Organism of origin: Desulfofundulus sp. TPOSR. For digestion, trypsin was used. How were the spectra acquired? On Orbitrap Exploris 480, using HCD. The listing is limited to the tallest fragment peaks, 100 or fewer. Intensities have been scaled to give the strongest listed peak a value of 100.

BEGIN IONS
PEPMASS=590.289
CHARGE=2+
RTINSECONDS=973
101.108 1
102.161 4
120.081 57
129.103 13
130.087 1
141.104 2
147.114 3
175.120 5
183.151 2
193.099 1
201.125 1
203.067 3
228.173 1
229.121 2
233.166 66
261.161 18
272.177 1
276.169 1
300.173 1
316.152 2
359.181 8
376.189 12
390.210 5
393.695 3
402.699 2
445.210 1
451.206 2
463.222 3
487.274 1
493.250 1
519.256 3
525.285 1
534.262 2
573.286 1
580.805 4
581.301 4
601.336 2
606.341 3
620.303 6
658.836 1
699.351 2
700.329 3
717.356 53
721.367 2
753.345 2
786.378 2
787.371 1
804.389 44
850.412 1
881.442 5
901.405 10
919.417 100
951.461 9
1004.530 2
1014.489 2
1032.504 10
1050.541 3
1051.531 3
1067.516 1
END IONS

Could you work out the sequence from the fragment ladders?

The precursor appears at m/z 590.289 with charge 2+; its neutral mass is 1178.563 Da.

y series, C-terminal end first, starting from the mass of water plus a proton (19.018):
y1 175.120: +156.102 = R
y2 276.169: +101.049 = T
y3 390.210: +114.041 = N
y4 519.256: +129.046 = E
y5 620.303: +101.047 = T
y6 717.356: +97.053 = P
y7 804.389: +87.033 = S
y8 919.417: +115.028 = D
y9 1032.504: +113.087 = L/I
What remains between the final y ion and the whole peptide (MH+)? 147.07 = F

b-ion series, N-terminus onward, starting at 1.007 (a proton):
b2 261.161: +260.154 = perhaps F + L/I (order unknown)
b3 376.189: +115.028 = D
b4 463.222: +87.033 = S

matched_peptide = FLDSPTENTR; calculated_mass = 1178.557 Da. The ladders do not distinguish L from I.

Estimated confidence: high, 99%
Peak assignments: 120.08 [immonium F], 175.12 [y1], 201.13 [internal-LD-28], 203.07 [internal-DS], 229.12 [internal-LD], 233.17 [a2], 261.16 [b2], 276.17 [y2], 316.15 [internal-LDS], 359.18 [y6(2+)], 376.19 [b3], 390.21 [y3], 393.70 [y7-18(2+)], 402.70 [y7(2+)], 445.21 [b4-18], 451.21 [y8-18(2+)], 463.22 [b4], 519.26 [y4], 620.30 [y5], 699.35 [y6-18], 700.33 [y6-17], 717.36 [y6], 786.38 [y7-18], 804.39 [y7], 901.41 [y8-18], 919.42 [y8], 1014.49 [y9-18], 1032.50 [y9]